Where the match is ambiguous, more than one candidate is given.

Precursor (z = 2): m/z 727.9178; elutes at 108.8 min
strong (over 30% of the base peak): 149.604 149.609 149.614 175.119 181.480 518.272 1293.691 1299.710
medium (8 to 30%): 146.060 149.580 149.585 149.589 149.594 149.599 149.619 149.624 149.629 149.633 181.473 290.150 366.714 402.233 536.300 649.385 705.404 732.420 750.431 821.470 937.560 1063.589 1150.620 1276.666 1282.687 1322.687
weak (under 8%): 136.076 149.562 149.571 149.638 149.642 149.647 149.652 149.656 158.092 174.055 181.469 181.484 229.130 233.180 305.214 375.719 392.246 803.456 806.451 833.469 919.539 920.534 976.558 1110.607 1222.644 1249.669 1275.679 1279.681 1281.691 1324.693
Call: (+304.21)-SSGLTAVW(+3.99)VAR
Estimated confidence: probable, 90%
Not ruled out: none in contention
Mods: a TMTpro tag on the N-terminus and oxidation to kynurenine on W8; Calculated mass: 1453.8214 Da; Precursor error: -0.2 ppm; Explained intensity: 24%; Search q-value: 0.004; Precursor neutral mass: 1453.821 Da
Fragment assignments: [(518.27, "y4-NH3"), (175.12, "y1"), (821.47, "b6"), (750.43, "b5"), (1063.59, "y10"), (649.39, "b4"), (536.30, "b3"), (732.42, "b5-H2O"), (705.40, "y6"), (976.56, "y9"), (229.13, "y2-NH3"), (392.25, "b1"), (806.45, "y7"), (158.09, "y1-NH3"), (803.46, "b6-H2O"), (920.53, "b7"), (919.54, "y8"), (1110.61, "b8"), (305.21, "cleaved tag")]

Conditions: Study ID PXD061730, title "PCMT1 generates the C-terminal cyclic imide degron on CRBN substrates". Species in the dataset: Homo sapiens and Mus musculus. The sample: run type: fraction series; material: hippocampus; tmt channels: wild type and Crbn knockout mice (4 each); fraction: 4. Digestion enzyme: trypsin. Instrument: Orbitrap Eclipse, HCD.